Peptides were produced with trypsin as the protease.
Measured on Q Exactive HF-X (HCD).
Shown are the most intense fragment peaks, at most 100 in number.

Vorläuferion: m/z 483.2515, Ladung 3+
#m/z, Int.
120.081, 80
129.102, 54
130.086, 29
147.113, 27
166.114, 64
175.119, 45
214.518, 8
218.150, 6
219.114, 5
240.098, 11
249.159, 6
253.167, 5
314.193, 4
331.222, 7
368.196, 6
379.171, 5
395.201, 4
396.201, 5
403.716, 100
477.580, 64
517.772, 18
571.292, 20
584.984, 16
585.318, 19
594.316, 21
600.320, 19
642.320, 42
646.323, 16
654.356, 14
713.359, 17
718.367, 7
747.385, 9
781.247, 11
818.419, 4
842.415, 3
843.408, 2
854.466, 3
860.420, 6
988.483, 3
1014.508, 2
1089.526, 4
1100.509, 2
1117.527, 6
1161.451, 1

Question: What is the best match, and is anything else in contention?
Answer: EQRLDAFQERR 99%

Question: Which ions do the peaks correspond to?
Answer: 175.12 [y1]; 331.22 [y2]; 166.11 [y2++]; 368.20 [y5++]; 403.72 [y6++]; 517.77 [y8++]; 642.32 [b5]; 713.36 [b6]; 860.42 [b7]; 988.48 [b8]; 1117.53 [b9]; 314.19 [y2-NH3]; 571.29 [y4-NH3]; 718.37 [y5-NH3]; 395.20 [y6-NH3++]; 240.10 [b2-H2O]; 396.20 [b3-H2O]; 842.42 [b7-H2O]; 1100.51 [b9-NH3]; 1089.53 [a9]; 477.58 [precursor-NH3+++]; 219.11 [internal AF]; 120.08 [imm. F]